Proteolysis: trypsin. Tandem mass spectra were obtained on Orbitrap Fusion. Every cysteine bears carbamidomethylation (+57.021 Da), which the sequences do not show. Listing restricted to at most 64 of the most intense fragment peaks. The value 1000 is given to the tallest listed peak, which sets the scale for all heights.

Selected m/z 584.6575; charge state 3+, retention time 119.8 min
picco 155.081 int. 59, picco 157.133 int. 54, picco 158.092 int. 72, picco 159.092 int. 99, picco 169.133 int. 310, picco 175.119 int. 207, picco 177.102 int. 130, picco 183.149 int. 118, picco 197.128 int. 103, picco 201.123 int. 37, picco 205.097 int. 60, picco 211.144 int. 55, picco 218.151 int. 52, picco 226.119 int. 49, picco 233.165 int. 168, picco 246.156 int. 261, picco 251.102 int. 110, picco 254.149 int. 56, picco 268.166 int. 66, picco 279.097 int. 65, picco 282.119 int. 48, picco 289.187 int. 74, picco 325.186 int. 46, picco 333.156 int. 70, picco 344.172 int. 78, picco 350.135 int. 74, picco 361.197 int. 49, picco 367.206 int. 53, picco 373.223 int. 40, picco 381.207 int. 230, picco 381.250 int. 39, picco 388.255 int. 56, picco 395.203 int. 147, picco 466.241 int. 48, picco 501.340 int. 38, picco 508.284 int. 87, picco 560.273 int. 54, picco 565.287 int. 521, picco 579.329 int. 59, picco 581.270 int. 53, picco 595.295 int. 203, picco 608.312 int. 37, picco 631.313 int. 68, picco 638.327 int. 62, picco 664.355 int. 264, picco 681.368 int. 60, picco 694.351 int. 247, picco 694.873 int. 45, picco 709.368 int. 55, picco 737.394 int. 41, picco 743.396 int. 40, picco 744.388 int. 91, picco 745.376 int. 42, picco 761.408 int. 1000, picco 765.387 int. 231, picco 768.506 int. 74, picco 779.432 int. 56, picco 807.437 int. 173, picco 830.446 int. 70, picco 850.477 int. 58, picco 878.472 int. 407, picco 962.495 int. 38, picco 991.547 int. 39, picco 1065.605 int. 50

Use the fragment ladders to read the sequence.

Since the precursor at m/z 584.6575 has charge 3+, its neutral mass is 1750.951 Da.

Start at 19.018 (water plus a proton) and follow the y series from the C-terminus:
y1 175.119: +156.101 = R
y2 361.197: +186.078 = W
y4 565.287: +204.090 = a mass that would fit F + G
y5 664.355: +99.068 = V
y6 761.408: +97.053 = P
Subtract the last y ion from the whole peptide (MH+): 990.55 = a gap, not read here

From a start of one proton (1.007), the b ions read from the N-terminal end:
b2 201.123: +200.116 = a mass that would fit L/I + S, or T + V
b4 395.203: +194.080 = a mass that would fit G + H
b5 508.284: +113.081 = L/I
b6 579.329: +71.045 = A
b7 694.351: +115.022 = D
b8 807.437: +113.086 = L/I
b9 878.472: +71.035 = A
b10 991.547: +113.075 = L/I

So far the sequence reads [200.116][194.080]LADLALPV[204.090]WR, with masses in place of the unread parts. Any L could be I.

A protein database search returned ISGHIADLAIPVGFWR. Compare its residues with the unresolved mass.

The gap of 200.116 is IS, calculated 200.116.
The gap of 194.080 is GH, calculated 194.080.
The gap of 204.090 is GF, calculated 204.090.
Whole peptide: calculated 1750.952 Da, measured 1750.951.

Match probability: 99%
Ions assigned: 158.092 y1-NH3, 159.092 Imm-W, 169.133 int PV-CO, 175.119 y1, 177.102 int GF-CO, 183.149 int IP-CO, 197.128 int PV, 201.123 b2, 205.097 int GF, 211.144 int IP, 254.149 int PVG, 282.119 int SGH, 344.172 y2-NH3, 361.197 y2, 367.206 a4, 381.207 y6²⁺, 381.250 int AIPV, 395.203 b4, 508.284 b5, 565.287 y4, 579.329 b6, 664.355 y5, 694.351 b7, 744.388 y6-NH3, 761.408 y6, 807.437 b8, 850.477 a9, 878.472 b9, 991.547 b10